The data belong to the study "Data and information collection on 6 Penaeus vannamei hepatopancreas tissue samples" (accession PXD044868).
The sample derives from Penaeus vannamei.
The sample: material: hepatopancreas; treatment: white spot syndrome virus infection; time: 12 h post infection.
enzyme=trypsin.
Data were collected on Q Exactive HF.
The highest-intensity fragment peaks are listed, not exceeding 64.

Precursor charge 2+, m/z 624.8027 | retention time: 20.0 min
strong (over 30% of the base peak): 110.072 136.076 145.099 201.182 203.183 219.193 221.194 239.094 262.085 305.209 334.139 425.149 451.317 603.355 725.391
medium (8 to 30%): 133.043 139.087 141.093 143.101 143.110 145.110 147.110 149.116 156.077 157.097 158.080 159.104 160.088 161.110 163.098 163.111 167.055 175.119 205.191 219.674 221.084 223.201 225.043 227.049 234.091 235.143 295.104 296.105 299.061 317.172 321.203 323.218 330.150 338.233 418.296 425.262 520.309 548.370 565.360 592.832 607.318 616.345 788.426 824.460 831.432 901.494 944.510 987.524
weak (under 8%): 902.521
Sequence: TC(cam)YVC(cam)NK(itraq8)
Probability correct: 98%
PTMs: carbamidomethylation on C2, carbamidomethylation on C5 and an iTRAQ 8-plex tag on K7 | Cleavages seen: 5 of 6 | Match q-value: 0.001 | Protein's organism: Penaeus vannamei | Precursor neutral mass: 1247.591 Da
Ion assignments:
ion	m/z
imm(C(cam))	133.043
imm(Y)	136.076
a2	234.091
b2	262.085
b3	425.149
y1	451.317
y2	565.360
y3	725.391
y4	824.460
y5	987.524